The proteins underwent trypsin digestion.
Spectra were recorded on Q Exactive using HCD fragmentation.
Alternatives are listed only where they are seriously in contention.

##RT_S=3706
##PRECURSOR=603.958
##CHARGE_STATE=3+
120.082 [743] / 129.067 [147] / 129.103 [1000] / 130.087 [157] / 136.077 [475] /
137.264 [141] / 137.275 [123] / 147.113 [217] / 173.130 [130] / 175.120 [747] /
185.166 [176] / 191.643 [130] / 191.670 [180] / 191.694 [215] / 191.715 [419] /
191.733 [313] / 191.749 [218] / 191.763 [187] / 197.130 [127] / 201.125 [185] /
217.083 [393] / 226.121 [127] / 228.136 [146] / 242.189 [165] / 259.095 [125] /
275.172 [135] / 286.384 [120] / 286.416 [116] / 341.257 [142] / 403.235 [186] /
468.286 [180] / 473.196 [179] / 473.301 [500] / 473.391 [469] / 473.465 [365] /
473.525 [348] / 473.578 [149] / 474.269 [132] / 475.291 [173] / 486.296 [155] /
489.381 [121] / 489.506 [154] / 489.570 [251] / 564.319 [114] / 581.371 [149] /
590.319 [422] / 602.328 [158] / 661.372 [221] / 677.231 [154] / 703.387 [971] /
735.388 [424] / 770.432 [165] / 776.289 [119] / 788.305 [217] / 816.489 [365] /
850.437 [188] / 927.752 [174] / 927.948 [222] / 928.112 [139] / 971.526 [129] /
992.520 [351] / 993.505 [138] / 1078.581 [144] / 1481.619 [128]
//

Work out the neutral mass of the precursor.
Multiplying (m/z − 1.00728) by 3 gives a neutral mass of 1808.852 Da.

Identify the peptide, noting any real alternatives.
{"TDSDEEVAM[+15.9949]LLDTVQK": "99%"}

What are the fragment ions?
y1 (147.113) | y2 (275.172) | y4 (475.291) | y5 (590.319) | y7 (816.489) | b2 (217.083) | b6 (677.231) | y1-H2O (129.103) | y1-NH3 (130.087)
Further peaks fit a co-eluting peptide: LKVPPAINQFTQALDR/3 at m/z 604.35, with y1 (175.120) | b2 (242.189) | b3 (341.257) | y3 (403.235) | y4 (474.269) | y5 (602.328)